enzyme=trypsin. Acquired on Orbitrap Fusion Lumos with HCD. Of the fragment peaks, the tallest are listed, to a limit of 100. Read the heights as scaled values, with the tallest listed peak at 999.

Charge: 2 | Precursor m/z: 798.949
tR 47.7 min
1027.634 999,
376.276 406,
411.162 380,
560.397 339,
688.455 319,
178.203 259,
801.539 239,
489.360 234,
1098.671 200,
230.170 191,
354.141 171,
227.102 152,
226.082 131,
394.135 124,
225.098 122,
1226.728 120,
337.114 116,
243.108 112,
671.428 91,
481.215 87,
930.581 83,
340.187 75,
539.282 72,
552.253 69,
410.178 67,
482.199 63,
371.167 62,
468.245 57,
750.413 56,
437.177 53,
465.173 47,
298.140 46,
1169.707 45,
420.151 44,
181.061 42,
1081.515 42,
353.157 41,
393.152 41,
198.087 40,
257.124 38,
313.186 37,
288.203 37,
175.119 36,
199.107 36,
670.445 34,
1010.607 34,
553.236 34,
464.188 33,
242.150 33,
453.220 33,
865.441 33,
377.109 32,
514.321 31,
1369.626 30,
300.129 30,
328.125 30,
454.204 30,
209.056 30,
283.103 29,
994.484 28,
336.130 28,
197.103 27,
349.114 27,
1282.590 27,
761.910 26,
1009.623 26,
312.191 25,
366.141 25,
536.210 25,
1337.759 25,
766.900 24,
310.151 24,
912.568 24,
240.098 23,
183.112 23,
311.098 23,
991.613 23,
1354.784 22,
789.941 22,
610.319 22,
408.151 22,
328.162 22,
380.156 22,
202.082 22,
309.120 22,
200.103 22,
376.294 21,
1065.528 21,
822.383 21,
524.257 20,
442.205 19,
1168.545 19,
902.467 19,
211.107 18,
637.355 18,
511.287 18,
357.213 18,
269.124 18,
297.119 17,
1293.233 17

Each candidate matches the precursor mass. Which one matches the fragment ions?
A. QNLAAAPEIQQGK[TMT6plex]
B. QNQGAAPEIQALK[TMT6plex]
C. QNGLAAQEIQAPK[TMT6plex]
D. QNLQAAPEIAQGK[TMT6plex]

Selected: B, QNQGAAPEIQALK[TMT6plex]. Matches (b and y ions) = 3 for A, 14 for B, 4 for C and 3 for D.

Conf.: almost certain
Peak annotations: 199.107 -> int(PE-CO), 200.103 -> int(QA), 225.098 -> b2-H2O, 226.082 -> b2-NH3, 227.102 -> int(PE), 230.170 -> cleaved tag, 242.150 -> int(IQ), 243.108 -> b2, 257.124 -> int(QGA), 298.140 -> int(APE), 300.129 -> int(NQG), 313.186 -> int(IQA), 328.162 -> int(QGAA), 340.187 -> int(PEI), 353.157 -> b3-H2O, 354.141 -> b3-NH3, 371.167 -> b3, 376.276 -> y1, 410.178 -> b4-H2O, 411.162 -> b4-NH3, 468.245 -> int(PEIQ), 481.215 -> b5-H2O, 482.199 -> b5-NH3, 489.360 -> y2, 514.321 -> y7 2+, 539.282 -> int(PEIQA), 552.253 -> b6-H2O, 553.236 -> b6-NH3, 560.397 -> y3, 670.445 -> y4-H2O, 671.428 -> y4-NH3, 688.455 -> y4, 789.941 -> precursor-H2O 2+, 801.539 -> y5, 912.568 -> y6-H2O, 930.581 -> y6, 1009.623 -> y7-H2O, 1010.607 -> y7-NH3, 1027.634 -> y7, 1098.671 -> y8, 1169.707 -> y9, 1226.728 -> y10, 1337.759 -> y11-NH3, 1354.784 -> y11